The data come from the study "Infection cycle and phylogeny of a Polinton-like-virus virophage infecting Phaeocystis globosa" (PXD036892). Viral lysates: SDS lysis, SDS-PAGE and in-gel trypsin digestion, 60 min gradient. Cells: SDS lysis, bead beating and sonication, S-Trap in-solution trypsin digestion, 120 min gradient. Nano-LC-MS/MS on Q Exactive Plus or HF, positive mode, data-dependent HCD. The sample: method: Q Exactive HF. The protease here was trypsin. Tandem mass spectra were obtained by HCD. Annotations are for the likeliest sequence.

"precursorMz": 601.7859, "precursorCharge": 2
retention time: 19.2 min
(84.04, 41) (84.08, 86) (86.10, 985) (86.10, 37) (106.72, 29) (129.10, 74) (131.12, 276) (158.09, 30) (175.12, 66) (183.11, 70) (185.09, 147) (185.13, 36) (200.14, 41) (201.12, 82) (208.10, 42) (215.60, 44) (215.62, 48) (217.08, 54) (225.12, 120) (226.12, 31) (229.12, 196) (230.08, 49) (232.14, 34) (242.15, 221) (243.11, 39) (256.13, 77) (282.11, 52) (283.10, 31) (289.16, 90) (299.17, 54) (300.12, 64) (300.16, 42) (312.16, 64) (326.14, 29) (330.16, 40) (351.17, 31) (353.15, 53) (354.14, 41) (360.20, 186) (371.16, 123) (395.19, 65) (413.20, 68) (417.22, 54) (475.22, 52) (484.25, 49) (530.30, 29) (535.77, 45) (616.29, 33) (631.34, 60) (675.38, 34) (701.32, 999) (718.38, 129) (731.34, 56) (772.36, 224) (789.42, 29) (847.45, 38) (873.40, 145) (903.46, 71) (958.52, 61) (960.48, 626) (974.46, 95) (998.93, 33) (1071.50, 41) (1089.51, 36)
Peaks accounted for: 175.12: y1 +R; 232.14: y2 +G; 360.20: y3 +Q; 475.22: y4 +D; 701.32: y6 +PE; 351.17: y6^2; 772.36: y7 +A; 873.40: y8 +T; 974.46: y9 +T; 229.12: b2 +LD; 330.16: b3 +T; 158.09: y1-NH3; 312.16: b3-H2O; 413.20: b4-H2O; 484.25: b5-H2O; 201.12: a2; 217.08: internal-DT; 84.04: immonium E-H2O; 86.10: immonium L/I
Peptide candidates:
1. LDTTAPEDQGR | high
PTMs: none | Formula: C48H79N15O21 | Theoretical neutral mass: 1201.5575 Da | Precursor mass error: -0.2 ppm | Matched intensity: 50% | Backbone bonds with an ion: 8 of 10 | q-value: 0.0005 | Order not shown by the fragments: L1-D2, P6-E7